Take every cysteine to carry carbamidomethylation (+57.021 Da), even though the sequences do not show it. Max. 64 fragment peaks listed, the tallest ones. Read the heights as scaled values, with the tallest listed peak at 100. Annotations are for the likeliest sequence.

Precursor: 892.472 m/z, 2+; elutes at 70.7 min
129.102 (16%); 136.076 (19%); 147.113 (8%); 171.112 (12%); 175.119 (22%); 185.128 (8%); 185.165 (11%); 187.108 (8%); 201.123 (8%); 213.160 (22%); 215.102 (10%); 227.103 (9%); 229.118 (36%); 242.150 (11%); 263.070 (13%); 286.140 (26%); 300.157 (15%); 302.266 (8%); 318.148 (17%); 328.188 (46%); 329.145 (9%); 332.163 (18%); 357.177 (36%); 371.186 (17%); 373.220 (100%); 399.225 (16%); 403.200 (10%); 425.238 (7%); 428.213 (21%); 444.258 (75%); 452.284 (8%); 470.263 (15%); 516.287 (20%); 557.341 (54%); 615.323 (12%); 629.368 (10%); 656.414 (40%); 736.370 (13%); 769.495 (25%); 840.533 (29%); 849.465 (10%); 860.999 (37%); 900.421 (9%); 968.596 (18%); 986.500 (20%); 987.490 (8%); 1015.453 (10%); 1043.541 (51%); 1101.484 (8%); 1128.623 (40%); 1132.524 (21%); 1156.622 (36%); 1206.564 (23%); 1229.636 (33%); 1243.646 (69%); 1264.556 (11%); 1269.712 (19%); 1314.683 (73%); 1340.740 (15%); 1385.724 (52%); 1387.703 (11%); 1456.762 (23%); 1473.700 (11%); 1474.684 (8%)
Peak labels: 175.119 is y_1, 373.220 is y_3, 444.258 is y_4, 557.341 is y_5, 656.414 is y_6, 769.495 is y_7, 840.533 is y_8, 968.596 is y_9, 1128.623 is y_10, 1243.646 is y_11, 1314.683 is y_12, 1385.724 is y_13, 1456.762 is y_14, 229.118 is b_2, 328.188 is b_3, 399.225 is b_4, 470.263 is b_5, 1015.453 is b_10, 201.123 is a_2, 171.112 is internal-VA, 185.165 is internal-LV-CO, 187.108 is internal-DV-CO, 213.160 is internal-LV, 215.102 is internal-DV, 242.150 is internal-VAA, 286.140 is internal-DVA, 329.145 is internal-AAAD, 357.177 is internal-DVAA
Putative IDs:
1. IDVAAADCQALVLAPTR [99%]
Theoretical neutral mass: 1782.9298 Da | Explained intensity: 61% | Source protein: RNA helicase (EIF4A, D7FQL1) | Protein positions: 93-109 | Taxon: Ectocarpus siliculosus | Precursor neutral mass: 1782.929 Da
Looks chimeric with: IAM[+15.9949]LAILGHITAQNFR, charge 2, m/z 893.00; its peaks: 185.128 is b_2, 332.163 is b_3, 516.287 is b_5, 629.368 is b_6, 736.370 is y_6, 849.465 is y_7, 1043.541 is y_9, 1156.622 is y_10, 1269.712 is y_11, 1340.740 is y_12

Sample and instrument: The biological source of the sample is Ectocarpus siliculosus. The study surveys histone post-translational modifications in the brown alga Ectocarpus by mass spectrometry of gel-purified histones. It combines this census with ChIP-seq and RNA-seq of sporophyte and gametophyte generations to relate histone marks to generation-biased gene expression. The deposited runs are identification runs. The sample: strain: Ec32; material: histones from isolated nuclei; extract: acid-extracted histones, SDS-PAGE gel band, protease digest. Cleavage enzyme: trypsin. Which instrument and fragmentation? Q Exactive HF-X and HCD.